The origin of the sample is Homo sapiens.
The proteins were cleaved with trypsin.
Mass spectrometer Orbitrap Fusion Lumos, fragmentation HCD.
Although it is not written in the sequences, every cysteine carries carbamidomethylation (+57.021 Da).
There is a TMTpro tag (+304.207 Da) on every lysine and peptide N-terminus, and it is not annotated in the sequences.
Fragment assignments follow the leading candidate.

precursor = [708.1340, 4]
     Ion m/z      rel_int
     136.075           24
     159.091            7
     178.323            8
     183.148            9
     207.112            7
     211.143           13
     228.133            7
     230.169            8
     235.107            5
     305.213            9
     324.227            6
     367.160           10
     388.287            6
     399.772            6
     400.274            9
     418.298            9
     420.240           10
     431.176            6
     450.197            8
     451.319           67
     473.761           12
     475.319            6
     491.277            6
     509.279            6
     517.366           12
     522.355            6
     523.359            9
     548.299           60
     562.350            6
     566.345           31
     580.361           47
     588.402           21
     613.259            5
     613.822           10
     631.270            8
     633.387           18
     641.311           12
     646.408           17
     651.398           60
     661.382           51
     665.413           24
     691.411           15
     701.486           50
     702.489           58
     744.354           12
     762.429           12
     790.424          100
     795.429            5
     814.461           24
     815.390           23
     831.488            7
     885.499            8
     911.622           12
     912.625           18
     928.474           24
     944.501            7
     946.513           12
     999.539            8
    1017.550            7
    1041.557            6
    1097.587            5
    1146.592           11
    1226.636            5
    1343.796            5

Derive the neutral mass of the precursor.
2828.507 Da; that is (m/z − 1.00728) times 4.

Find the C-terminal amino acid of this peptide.
K = lysine.

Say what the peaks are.
y1 (451.32), y2 (580.36), y3 (651.40), y4 (814.46), y5 (885.50), y6 (999.54), b1 (420.24), b2 (491.28), b3 (548.30), b4 (661.38), b5 (790.42), b7 (944.50), b8 (1041.56), y2-H2O (562.35), y3-H2O (633.39), a5 (762.43), internal AY-CO (207.11), internal LN (228.13), internal AY (235.11), internal PGPD (367.16), internal PGPDTY (631.27), immonium Y (136.08), intact tag (305.21)

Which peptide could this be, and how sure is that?
* DAGIEPGPDTYLALLNAYAEK: 99%

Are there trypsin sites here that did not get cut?
It has none.

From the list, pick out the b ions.
b1, b2, b3, b4, b5, b7 and b8.